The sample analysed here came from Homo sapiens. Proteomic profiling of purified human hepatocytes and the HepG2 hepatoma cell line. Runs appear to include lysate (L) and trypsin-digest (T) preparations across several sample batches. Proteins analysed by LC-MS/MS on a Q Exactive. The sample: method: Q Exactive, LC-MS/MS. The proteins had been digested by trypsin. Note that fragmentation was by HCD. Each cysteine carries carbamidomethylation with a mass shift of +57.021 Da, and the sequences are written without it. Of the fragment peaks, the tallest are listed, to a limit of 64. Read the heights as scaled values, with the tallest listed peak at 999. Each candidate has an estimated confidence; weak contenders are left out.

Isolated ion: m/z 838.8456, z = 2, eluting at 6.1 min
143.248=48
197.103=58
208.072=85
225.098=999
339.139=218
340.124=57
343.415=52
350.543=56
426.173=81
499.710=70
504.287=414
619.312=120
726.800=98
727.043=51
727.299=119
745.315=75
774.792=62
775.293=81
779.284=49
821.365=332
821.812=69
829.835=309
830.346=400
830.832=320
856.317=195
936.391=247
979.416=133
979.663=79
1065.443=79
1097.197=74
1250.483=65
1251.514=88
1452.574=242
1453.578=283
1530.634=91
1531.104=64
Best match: SHNSWEN(+0.98)SDDSRNK
Certainty: 99%
PTMs: deamidation on N7; Formula: C66H97N23O29; Theoretical neutral mass: 1675.6823 Da; Precursor mass error: -3.3 ppm; Intensity explained: 73%; From protein: Echinoderm microtubule-associated protein-like 4 (EML4, Q9HC35); Residues: 181-194; Organism: Homo sapiens; Order not shown by the fragments: S1-H2, S8-D9, S11-K14
Peak annotations: 504.287 y4; 619.312 y5 +D; 821.365 y7 +SD; 936.391 y8 +N(+0.98); 1065.443 y9 +E; 1251.514 y10 +W; 1452.574 y12 +NS; 726.800 y12²⁺; 225.098 b2 +SH; 339.139 b3 +N; 426.173 b4 +S; 856.317 b7 +WEN(+0.98); 197.103 a2; 829.835 precursor-H2O²⁺; 830.346 precursor-NH3²⁺; 727.299 y12²⁺ iso1; 1453.578 y12 iso1